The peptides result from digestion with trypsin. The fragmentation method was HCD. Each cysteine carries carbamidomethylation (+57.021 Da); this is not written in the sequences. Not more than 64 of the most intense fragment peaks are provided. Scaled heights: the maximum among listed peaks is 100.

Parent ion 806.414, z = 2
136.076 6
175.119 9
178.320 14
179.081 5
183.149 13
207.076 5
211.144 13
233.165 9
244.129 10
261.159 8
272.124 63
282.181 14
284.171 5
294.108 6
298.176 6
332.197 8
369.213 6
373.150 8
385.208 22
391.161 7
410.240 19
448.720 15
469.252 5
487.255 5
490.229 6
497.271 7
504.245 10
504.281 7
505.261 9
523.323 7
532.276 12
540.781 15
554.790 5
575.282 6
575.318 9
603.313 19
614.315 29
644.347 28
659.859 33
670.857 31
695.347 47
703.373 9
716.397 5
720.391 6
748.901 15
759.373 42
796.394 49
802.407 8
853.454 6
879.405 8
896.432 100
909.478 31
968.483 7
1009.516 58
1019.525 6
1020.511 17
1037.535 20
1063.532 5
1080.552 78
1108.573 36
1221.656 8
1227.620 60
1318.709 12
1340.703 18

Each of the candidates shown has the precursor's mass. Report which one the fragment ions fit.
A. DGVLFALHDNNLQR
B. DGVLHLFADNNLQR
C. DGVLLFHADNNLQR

Answer A: DGVLFALHDNNLQR. Compare the matched b and y ions: 22 for A, 13 for B and 13 for C.

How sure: 99%
Ion assignments: [(175.119, "y(1)"), (233.165, "LF-CO internal"), (244.129, "a(3)"), (261.159, "LF internal"), (272.124, "b(3)"), (332.197, "LFA internal"), (385.208, "b(4)"), (448.720, "y(7) 2+"), (469.252, "FALH internal"), (504.281, "a(5)"), (505.261, "y(8) 2+"), (532.276, "b(5)"), (540.781, "y(9) 2+"), (575.318, "a(6)"), (603.313, "b(6)"), (614.315, "y(10) 2+"), (644.347, "y(5)"), (670.857, "y(11) 2+"), (716.397, "b(7)"), (720.391, "y(12) 2+"), (748.901, "y(13) 2+"), (759.373, "y(6)"), (853.454, "b(8)"), (879.405, "y(7)-NH3"), (896.432, "y(7)"), (968.483, "b(9)"), (1009.516, "y(8)"), (1063.532, "y(9)-NH3"), (1080.552, "y(9)"), (1227.620, "y(10)"), (1340.703, "y(11)")]